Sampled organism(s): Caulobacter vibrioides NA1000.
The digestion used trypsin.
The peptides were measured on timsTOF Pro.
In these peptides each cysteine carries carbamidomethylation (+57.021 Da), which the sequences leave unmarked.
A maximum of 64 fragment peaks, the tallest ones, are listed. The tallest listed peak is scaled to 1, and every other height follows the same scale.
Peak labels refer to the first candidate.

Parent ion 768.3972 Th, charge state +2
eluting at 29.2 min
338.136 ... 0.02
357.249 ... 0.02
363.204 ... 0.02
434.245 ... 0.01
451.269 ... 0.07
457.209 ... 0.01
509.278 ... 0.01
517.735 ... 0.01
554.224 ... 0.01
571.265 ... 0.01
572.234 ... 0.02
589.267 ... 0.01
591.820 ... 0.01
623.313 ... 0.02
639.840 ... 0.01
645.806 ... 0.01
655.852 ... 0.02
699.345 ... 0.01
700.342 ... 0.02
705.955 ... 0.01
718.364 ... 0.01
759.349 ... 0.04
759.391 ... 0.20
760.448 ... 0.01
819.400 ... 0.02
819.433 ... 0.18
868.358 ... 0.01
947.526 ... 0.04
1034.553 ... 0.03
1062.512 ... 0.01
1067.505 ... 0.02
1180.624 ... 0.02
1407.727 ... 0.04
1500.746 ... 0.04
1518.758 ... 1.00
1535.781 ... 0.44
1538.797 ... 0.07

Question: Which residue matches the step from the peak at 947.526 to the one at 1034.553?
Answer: Observed difference: 87.027. Matching residue: serine (S). Residue mass: 87.032.

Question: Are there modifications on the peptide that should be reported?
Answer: No, nothing to report.

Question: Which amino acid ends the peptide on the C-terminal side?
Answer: Arginine, symbol R.

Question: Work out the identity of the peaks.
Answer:
y3 +YIR	451.269
y5 +GD	623.313
y7 +PV	819.433
y8 +K	947.526
y9 +S	1034.553
y11++ +EF	655.852
y12 +P	1407.727
b5	589.267
y3-NH3	434.245
y9-NH3++	509.278
b3-NH3	338.136
b5-NH3	572.234
b6-H2O	699.345
b6-NH3	700.342
b10-H2O	1067.505
p-H2O++	759.391
p	1535.781
int(FSK)	363.204

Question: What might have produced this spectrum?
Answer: QPEFSKPVGDYIR - firm

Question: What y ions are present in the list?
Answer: y3, y5, y7, y8, y9, y11 and y12.

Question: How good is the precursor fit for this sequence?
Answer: Theory gives m/z 768.3963; the error is then +1.2 ppm.

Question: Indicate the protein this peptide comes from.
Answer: Membrane-bound lytic murein transglycosylase B (CCNA_03431, A0A0H3CBK3), residues 100 to 112.

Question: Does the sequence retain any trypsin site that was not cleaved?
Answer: None were missed.